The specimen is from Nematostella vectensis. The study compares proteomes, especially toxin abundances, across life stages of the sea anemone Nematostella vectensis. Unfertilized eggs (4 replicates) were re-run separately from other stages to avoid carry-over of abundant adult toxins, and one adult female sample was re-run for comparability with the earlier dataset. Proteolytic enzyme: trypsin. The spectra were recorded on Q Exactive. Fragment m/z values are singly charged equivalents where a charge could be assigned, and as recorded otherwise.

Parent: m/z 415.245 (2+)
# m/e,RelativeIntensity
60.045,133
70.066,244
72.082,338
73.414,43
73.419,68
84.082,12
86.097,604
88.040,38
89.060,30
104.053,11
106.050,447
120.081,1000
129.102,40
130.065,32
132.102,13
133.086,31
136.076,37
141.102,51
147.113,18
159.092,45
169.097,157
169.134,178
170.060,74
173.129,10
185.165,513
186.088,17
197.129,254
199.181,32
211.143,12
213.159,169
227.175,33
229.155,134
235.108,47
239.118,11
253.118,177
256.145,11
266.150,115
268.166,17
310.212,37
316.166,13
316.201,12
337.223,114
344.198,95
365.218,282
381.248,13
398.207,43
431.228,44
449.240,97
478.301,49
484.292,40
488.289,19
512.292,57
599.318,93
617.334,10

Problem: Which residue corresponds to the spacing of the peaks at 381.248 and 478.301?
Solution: That is a gap of 97.053, so it matches proline (P) (residue mass 97.053).

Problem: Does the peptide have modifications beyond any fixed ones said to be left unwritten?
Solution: Negative.

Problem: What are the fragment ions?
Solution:
| m/z | ion |
|---|---|
| 106.05 | y1 |
| 253.12 | y2 |
| 449.24 | y4 |
| 617.33 | y6 |
| 213.16 | b2 |
| 310.21 | b3 |
| 381.25 | b4 |
| 478.30 | b5 |
| 88.04 | y1-H2O |
| 235.11 | y2-H2O |
| 431.23 | y4-H2O |
| 599.32 | y6-H2O |
| 185.17 | a2 |
| 141.10 | PA-CO internal |
| 169.10 | PA internal |
| 169.13 | VP-CO internal |
| 197.13 | VP internal |
| 266.15 | PAP internal |
| 268.17 | VPA internal |
| 344.20 | PVF internal |
| 365.22 | VPAP internal |
| 60.05 | imm(S) |
| 70.07 | imm(P) |
| 72.08 | imm(V) |
| 86.10 | imm(L/I) |
| 120.08 | imm(F) |

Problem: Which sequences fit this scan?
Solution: LVPAPVFS (0.99)